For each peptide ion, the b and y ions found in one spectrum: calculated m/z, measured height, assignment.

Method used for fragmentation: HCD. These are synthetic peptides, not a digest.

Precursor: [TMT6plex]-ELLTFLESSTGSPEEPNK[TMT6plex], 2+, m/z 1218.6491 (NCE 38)
x=587.371, ab=100.0, assignment=y3
x=472.297, ab=57.0, assignment=b2
x=359.213, ab=54.0, assignment=b1
x=585.381, ab=48.0, assignment=b3
x=686.429, ab=37.0, assignment=b4
x=376.276, ab=28.0, assignment=y1
x=942.509, ab=25.0, assignment=y6
x=833.497, ab=22.0, assignment=b5
x=716.414, ab=14.0, assignment=y4
x=946.581, ab=14.0, assignment=b6
x=1075.624, ab=13.0, assignment=b7
x=490.319, ab=6.0, assignment=y2
x=1086.563, ab=6.0, assignment=y8
x=1162.656, ab=5.0, assignment=b8
x=1361.675, ab=5.0, assignment=y11
x=1029.541, ab=4.0, assignment=y7
x=1187.611, ab=4.0, assignment=y9
x=1274.643, ab=4.0, assignment=y10
x=1490.717, ab=3.0, assignment=y12
x=1494.789, ab=3.0, assignment=b12
x=845.457, ab=2.0, assignment=y5
x=1249.688, ab=1.0, assignment=b9
x=1407.757, ab=1.0, assignment=b11
x=1603.801, ab=1.0, assignment=y13

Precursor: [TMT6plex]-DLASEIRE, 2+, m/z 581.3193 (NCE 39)
x=417.246, ab=100.0, assignment=y3
x=345.197, ab=85.0, assignment=b1
x=745.393, ab=69.0, assignment=b5
x=529.318, ab=42.0, assignment=b3
x=616.350, ab=36.0, assignment=b4
x=817.441, ab=36.0, assignment=y7
x=458.281, ab=33.0, assignment=b2
x=507.793, ab=19.0, assignment=b7^2
x=304.162, ab=17.0, assignment=y2
x=148.060, ab=10.0, assignment=y1
x=704.357, ab=9.0, assignment=y6
x=858.477, ab=9.0, assignment=b6
x=633.320, ab=5.0, assignment=y5
x=546.288, ab=3.0, assignment=y4

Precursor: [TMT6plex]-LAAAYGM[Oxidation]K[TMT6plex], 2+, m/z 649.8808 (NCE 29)
x=343.254, ab=100.0, assignment=b1
x=956.507, ab=81.0, assignment=y7
x=556.366, ab=70.0, assignment=b4
x=414.291, ab=68.0, assignment=b2
x=485.328, ab=63.0, assignment=b3
x=719.429, ab=46.0, assignment=b5
x=743.396, ab=40.0, assignment=y4
x=814.433, ab=40.0, assignment=y5
x=885.470, ab=40.0, assignment=y6
x=580.333, ab=38.0, assignment=y3
x=376.276, ab=22.0, assignment=y1
x=776.450, ab=15.0, assignment=b6
x=523.311, ab=6.0, assignment=y2
x=923.486, ab=4.0, assignment=b7

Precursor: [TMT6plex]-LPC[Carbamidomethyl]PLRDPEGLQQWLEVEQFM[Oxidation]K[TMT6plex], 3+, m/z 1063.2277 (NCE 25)
x=541.305, ab=100.0, assignment=b7^2
x=343.254, ab=50.0, assignment=b1
x=1081.567, ab=50.0, assignment=b16^2
x=1423.214, ab=50.0, assignment=y21^2

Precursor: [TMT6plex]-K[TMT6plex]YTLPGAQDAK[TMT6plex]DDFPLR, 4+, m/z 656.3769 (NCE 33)
x=697.728, ab=100.0, assignment=b13^3
x=532.324, ab=80.0, assignment=y4
x=482.815, ab=68.0, assignment=b4^2
x=426.273, ab=57.0, assignment=b3^2
x=595.840, ab=53.0, assignment=y8^2
x=829.939, ab=42.0, assignment=y13^2
x=659.385, ab=36.0, assignment=b12^3
x=716.914, ab=35.0, assignment=b9^2
x=175.119, ab=28.0, assignment=y1
x=647.351, ab=21.0, assignment=y5
x=553.628, ab=16.0, assignment=y13^3
x=746.751, ab=16.0, assignment=b14^3
x=375.749, ab=11.0, assignment=b2^2
x=294.218, ab=10.0, assignment=b1^2
x=595.371, ab=10.0, assignment=b7^2
x=559.852, ab=8.0, assignment=b6^2
x=964.623, ab=8.0, assignment=b4
x=385.256, ab=7.0, assignment=y3
x=781.412, ab=7.0, assignment=y12^2
x=653.354, ab=6.0, assignment=y9^2
x=816.796, ab=6.0, assignment=b16^3
x=886.481, ab=6.0, assignment=y14^2
x=851.539, ab=5.0, assignment=b3
x=621.043, ab=4.0, assignment=b11^3
x=752.901, ab=4.0, assignment=y11^2
x=762.378, ab=3.0, assignment=y6
x=779.102, ab=3.0, assignment=b15^3
x=288.203, ab=2.0, assignment=y2
x=531.342, ab=2.0, assignment=b5^2
x=587.428, ab=2.0, assignment=b1
x=750.491, ab=2.0, assignment=b2
x=1018.536, ab=2.0, assignment=y16^2
x=591.323, ab=1.0, assignment=y14^3
x=1119.636, ab=1.0, assignment=y7

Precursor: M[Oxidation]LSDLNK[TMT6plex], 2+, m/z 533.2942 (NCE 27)
x=376.276, ab=100.0, assignment=y1
x=805.462, ab=67.0, assignment=y5
x=490.319, ab=57.0, assignment=y2
x=261.127, ab=45.0, assignment=b2
x=718.430, ab=28.0, assignment=y4
x=603.403, ab=22.0, assignment=y3
x=463.186, ab=20.0, assignment=b4
x=348.159, ab=12.0, assignment=b3
x=576.270, ab=10.0, assignment=b5
x=918.546, ab=4.0, assignment=y6
x=403.234, ab=3.0, assignment=y5^2
x=690.313, ab=3.0, assignment=b6
x=459.777, ab=1.0, assignment=y6^2

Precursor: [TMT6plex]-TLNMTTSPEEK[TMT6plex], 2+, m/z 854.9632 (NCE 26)
x=731.414, ab=100.0, assignment=y4
x=376.276, ab=66.7, assignment=y1
x=978.513, ab=66.7, assignment=b7
x=331.218, ab=33.3, assignment=b1
x=444.302, ab=33.3, assignment=b2
x=505.318, ab=33.3, assignment=y2
x=558.345, ab=33.3, assignment=b3
x=689.385, ab=33.3, assignment=b4
x=790.433, ab=33.3, assignment=b5
x=818.446, ab=33.3, assignment=y5
x=891.481, ab=33.3, assignment=b6
x=919.493, ab=33.3, assignment=y6
x=1020.541, ab=33.3, assignment=y7
x=1265.625, ab=33.3, assignment=y9

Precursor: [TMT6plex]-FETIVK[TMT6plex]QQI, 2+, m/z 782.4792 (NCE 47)
x=607.329, ab=100.0, assignment=b3
x=506.281, ab=79.0, assignment=b2
x=377.239, ab=47.0, assignment=b1
x=720.413, ab=43.0, assignment=b4
x=819.481, ab=19.0, assignment=b5
x=745.477, ab=11.0, assignment=y4
x=588.873, ab=5.0, assignment=b6^2
x=844.545, ab=5.0, assignment=y5
x=132.102, ab=2.0, assignment=y1
x=260.160, ab=1.0, assignment=y2
x=652.903, ab=1.0, assignment=b7^2
x=957.629, ab=1.0, assignment=y6

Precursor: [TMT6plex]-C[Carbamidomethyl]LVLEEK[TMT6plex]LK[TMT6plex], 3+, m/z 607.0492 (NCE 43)
x=390.201, ab=100.0, assignment=b1
x=376.276, ab=72.0, assignment=y1
x=503.285, ab=62.0, assignment=b2
x=602.353, ab=55.0, assignment=b3
x=489.360, ab=33.0, assignment=y2
x=715.437, ab=29.0, assignment=b4
x=844.480, ab=22.0, assignment=b5
x=423.812, ab=19.0, assignment=y3^2
x=488.334, ab=18.0, assignment=y4^2
x=609.397, ab=18.0, assignment=y6^2
x=665.894, ab=13.0, assignment=b7^2
x=658.931, ab=12.0, assignment=y7^2
x=973.523, ab=11.0, assignment=b6
x=552.855, ab=9.0, assignment=y5^2
x=1217.787, ab=8.0, assignment=y6
x=1104.703, ab=7.0, assignment=y5
x=722.436, ab=6.0, assignment=b8^2
x=1316.855, ab=2.0, assignment=y7

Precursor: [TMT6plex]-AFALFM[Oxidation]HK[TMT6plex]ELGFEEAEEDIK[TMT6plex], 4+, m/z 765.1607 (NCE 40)
x=376.276, ab=100.0, assignment=y1
x=489.360, ab=71.0, assignment=y2
x=632.397, ab=59.0, assignment=b4
x=604.387, ab=52.0, assignment=y3
x=733.429, ab=42.0, assignment=y4
x=519.313, ab=41.0, assignment=b3
x=862.472, ab=40.0, assignment=y5
x=779.465, ab=38.0, assignment=b5
x=517.292, ab=20.0, assignment=b9^3
x=933.509, ab=20.0, assignment=y6
x=573.993, ab=14.0, assignment=b11^3
x=448.276, ab=13.0, assignment=b2
x=301.207, ab=11.0, assignment=b1
x=926.501, ab=11.0, assignment=b6
x=474.277, ab=10.0, assignment=b8^3
x=1062.552, ab=9.0, assignment=y7
x=1063.560, ab=9.0, assignment=b7
x=554.986, ab=8.0, assignment=b10^3
x=666.030, ab=7.0, assignment=b13^3
x=709.045, ab=7.0, assignment=b14^3
x=623.016, ab=5.0, assignment=b12^3
x=998.542, ab=5.0, assignment=b13^2
x=775.434, ab=4.0, assignment=b9^2
x=860.486, ab=4.0, assignment=b11^2
x=1066.567, ab=4.0, assignment=y14^2
x=532.283, ab=3.0, assignment=b7^2
x=710.912, ab=3.0, assignment=b8^2
x=831.976, ab=3.0, assignment=b10^2
x=1191.594, ab=3.0, assignment=y8
x=1395.684, ab=3.0, assignment=y10
x=934.021, ab=2.0, assignment=b12^2
x=998.038, ab=2.0, assignment=y13^2
x=1063.063, ab=2.0, assignment=b14^2

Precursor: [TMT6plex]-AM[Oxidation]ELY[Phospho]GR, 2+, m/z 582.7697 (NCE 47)
x=175.119, ab=100.0, assignment=y1
x=301.207, ab=76.0, assignment=b1
x=588.254, ab=60.0, assignment=y4
x=232.140, ab=38.0, assignment=y2
x=475.170, ab=28.0, assignment=y3
x=577.285, ab=25.0, assignment=b3
x=717.297, ab=15.0, assignment=y5
x=448.243, ab=12.0, assignment=b2
x=690.369, ab=6.0, assignment=b4

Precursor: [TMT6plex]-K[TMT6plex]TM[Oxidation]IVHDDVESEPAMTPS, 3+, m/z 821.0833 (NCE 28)
x=203.103, ab=100.0, assignment=y2
x=929.985, ab=78.0, assignment=b12^2
x=821.947, ab=50.0, assignment=b10^2
x=1014.030, ab=30.0, assignment=b14^2
x=304.150, ab=27.0, assignment=y3
x=1079.550, ab=21.0, assignment=b15^2
x=1130.074, ab=21.0, assignment=b16^2
x=707.892, ab=13.0, assignment=b8^2
x=757.426, ab=10.0, assignment=b9^2
x=650.378, ab=9.0, assignment=b7^2
x=603.281, ab=7.0, assignment=y6
x=865.463, ab=7.0, assignment=b11^2
x=592.865, ab=3.0, assignment=b6^2
x=978.511, ab=3.0, assignment=b13^2
x=587.428, ab=2.0, assignment=b1